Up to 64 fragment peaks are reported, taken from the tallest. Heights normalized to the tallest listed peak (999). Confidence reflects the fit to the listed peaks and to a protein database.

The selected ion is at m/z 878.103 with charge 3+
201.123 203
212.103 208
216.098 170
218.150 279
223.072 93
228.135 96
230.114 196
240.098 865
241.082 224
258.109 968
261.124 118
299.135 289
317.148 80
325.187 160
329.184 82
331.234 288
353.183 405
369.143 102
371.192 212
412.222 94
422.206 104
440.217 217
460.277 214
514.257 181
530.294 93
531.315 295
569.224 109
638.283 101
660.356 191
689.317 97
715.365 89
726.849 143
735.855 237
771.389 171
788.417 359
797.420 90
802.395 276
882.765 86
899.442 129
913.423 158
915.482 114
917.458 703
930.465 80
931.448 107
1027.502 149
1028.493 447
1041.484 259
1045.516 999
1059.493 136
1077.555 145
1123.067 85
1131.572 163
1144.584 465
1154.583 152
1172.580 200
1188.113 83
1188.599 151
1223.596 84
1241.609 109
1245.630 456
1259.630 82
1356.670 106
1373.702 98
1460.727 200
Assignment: EQLSSEKEQLSQTVQEQEAELAK
How sure: 99%
Other contenders: none
Modifications: none; Elemental formula: C109H182N30O45; Theoretical neutral mass: 2631.2875 Da; Backbone bonds with an ion: 16 of 22; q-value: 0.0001; Taxon: Myxococcus xanthus; Measured neutral mass: 2631.287 Da
Explained peaks: 218.15 [y2] | 331.23 [y3] | 460.28 [y4] | 531.32 [y5] | 660.36 [y6] | 788.42 [y7] | 917.46 [y8] | 1045.52 [y9] | 1144.58 [y10] | 1245.63 [y11] | 1373.70 [y12] | 1460.73 [y13] | 258.11 [b2] | 371.19 [b3] | 802.40 [b7] | 1059.49 [b9] | 1172.58 [b10] | 201.12 [y2-NH3] | 771.39 [y7-NH3] | 899.44 [y8-H2O] | 1027.50 [y9-H2O] | 1028.49 [y9-NH3] | 514.26 [y9-H2O++] | 1356.67 [y12-NH3] | 240.10 [b2-H2O] | 241.08 [b2-NH3] | 353.18 [b3-H2O] | 440.22 [b4-H2O] | 913.42 [b8-H2O] | 1041.48 [b9-H2O] | 1241.61 [b11-H2O] | 735.86 [b13-H2O++] | 230.11 [a2] | 216.10 [internal SQ] | 228.14 [internal VQ] | 299.14 [internal SQT-H2O] | 317.15 [internal SQT] | 329.18 [internal QLS]

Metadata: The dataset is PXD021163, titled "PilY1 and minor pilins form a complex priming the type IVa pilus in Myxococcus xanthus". Sample from Myxococcus xanthus DK 1622. Sample conditions: strain: DK1622 derivative. Protease used: trypsin. Measurements were performed with Q Exactive as the instrument.